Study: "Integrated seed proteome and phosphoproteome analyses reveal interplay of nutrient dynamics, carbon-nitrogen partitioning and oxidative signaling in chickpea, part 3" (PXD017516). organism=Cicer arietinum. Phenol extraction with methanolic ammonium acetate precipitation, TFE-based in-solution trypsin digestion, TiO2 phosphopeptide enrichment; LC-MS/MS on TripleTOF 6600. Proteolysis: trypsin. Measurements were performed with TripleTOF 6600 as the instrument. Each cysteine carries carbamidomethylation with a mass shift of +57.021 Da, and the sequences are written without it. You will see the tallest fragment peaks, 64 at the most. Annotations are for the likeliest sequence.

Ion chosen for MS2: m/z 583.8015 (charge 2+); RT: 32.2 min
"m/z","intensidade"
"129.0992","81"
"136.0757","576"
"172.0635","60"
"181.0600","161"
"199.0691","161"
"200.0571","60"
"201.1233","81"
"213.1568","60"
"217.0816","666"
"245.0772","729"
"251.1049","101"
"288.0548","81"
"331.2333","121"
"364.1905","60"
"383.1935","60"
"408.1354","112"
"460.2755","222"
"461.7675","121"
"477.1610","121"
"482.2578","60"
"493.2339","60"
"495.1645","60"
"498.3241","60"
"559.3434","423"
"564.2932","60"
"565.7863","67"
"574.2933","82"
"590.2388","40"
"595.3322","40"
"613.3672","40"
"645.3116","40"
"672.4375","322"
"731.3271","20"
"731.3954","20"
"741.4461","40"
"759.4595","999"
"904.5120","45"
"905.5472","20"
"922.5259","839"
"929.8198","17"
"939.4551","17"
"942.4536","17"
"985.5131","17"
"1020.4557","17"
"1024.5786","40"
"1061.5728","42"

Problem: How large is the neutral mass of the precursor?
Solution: The calculation (m/z − 1.00728) × 2 returns 1165.588 Da.

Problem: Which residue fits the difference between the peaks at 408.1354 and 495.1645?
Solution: Spacing 87.0291 -> serine (S), residue mass 87.0320.

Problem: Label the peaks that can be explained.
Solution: 331.2333 is y3 +ALK, 460.2755 is y4 +E, 559.3434 is y5 +V, 672.4375 is y6 +L, 759.4595 is y7 +S, 922.5259 is y8 +Y, 461.7675 is y8 2+, 245.0772 is b2 +DE, 408.1354 is b3 +Y, 495.1645 is b4 +S, 741.4461 is y7-H2O, 904.5120 is y8-H2O, 477.1610 is b4-H2O, 590.2388 is b5-H2O, 217.0816 is a2, 201.1233 is internal SL, 136.0757 is Imm-Y

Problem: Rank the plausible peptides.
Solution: DEYSLVEALK (confident)

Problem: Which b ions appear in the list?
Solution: b2, b3 and b4.

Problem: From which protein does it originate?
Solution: ATP citrate synthase (LOC101498978, A0A1S2XDD9), residues 236 to 245.